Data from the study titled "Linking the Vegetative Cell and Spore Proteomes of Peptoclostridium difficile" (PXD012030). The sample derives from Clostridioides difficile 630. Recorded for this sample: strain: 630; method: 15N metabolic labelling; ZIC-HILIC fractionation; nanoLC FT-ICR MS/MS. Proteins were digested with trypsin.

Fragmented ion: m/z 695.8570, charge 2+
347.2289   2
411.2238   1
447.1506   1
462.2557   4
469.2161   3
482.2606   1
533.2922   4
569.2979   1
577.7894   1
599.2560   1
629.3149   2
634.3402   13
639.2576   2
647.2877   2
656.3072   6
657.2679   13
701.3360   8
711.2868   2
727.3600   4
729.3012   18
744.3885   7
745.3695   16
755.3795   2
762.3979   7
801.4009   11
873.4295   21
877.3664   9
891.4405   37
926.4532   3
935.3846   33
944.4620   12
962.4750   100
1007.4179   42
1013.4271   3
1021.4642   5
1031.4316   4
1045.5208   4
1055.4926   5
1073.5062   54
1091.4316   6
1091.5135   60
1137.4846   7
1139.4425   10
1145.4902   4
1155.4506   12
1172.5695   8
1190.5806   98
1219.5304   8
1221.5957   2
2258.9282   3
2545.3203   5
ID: SIVEAEQTADSIK (very high)
Molecular formula: C58H99N15O24 | Explained intensity: 65% | From protein: Uncharacterized protein (CD630_29610, Q184F1) | Measured neutral mass: 1389.699 Da | Order not shown by the fragments: S1-I2, S11-K13
Fragment matches:
y3 +SIK	347.2289
y4 +D	462.2557
y5 +A	533.2922
y6 +T	634.3402
y7 +Q	762.3979
y8 +E	891.4405
y9 +A	962.4750
y10 +E	1091.5135
y11 +V	1190.5806
b6	629.3149
y7-H2O	744.3885
y7-NH3	745.3695
y8-H2O	873.4295
y9-H2O	944.4620
y10-H2O	1073.5062
y11-H2O	1172.5695
b4-H2O	411.2238
b5-H2O	482.2606